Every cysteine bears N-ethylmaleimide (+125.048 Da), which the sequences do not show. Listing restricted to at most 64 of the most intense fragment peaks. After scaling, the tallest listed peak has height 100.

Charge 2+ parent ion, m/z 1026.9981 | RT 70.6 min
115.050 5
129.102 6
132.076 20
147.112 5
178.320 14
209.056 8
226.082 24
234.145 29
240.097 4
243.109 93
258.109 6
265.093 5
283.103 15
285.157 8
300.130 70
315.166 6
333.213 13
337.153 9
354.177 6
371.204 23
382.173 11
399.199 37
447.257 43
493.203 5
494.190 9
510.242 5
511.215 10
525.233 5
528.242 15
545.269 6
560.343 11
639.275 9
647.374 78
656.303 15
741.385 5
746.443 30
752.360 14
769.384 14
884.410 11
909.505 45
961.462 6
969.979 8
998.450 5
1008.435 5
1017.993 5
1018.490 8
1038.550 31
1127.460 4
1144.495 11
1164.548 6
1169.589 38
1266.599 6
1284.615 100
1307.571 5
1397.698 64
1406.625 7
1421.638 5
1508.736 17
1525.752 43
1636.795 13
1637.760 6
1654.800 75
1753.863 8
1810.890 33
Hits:
1) NQGVEQLDMEYVSLNVSK (0.99)
Modified residues: none | Formula: C87H141N23O32S | Matched intensity: 90% | Observed mass: 2051.982 Da
Fragment matches: 129.102 y1-18; 147.112 y1; 226.082 b2-17; 234.145 y2; 240.097 int. EQ-18; 243.109 b2; 258.109 int. EQ; 283.103 b3-17; 285.157 int. QGV; 300.130 b3; 315.166 int. SLN; 333.213 y3; 371.204 a4; 382.173 b4-17; 399.199 b4; 447.257 y4; 511.215 b5-17; 528.242 b5; 560.343 y5; 639.275 b6-17; 647.374 y6; 656.303 b6; 741.385 a7; 746.443 y7; 752.360 b7-17; 769.384 b7; 884.410 b8; 909.505 y8; 961.462 y17-17^2+; 969.979 y17^2+; 1017.993 precursor-18^2+; 1018.490 precursor-17^2+; 1038.550 y9; 1127.460 b10-17; 1144.495 b10; 1169.589 y10; 1266.599 y11-18; 1284.615 y11; 1397.698 y12; 1406.625 b12; 1508.736 y13-17; 1525.752 y13; 1636.795 y14-18; 1637.760 y14-17; 1654.800 y14; 1753.863 y15; 1810.890 y16

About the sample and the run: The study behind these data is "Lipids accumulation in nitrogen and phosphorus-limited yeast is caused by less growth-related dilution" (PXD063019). Species listed for the study: Yarrowia lipolytica and Rhodotorula toruloides. Experimental condition: strain: IFO0880; material: cells; method: label-free data-dependent acquisition, Orbitrap Fusion Lumos. Protease used: trypsin. Note that fragmentation was by HCD.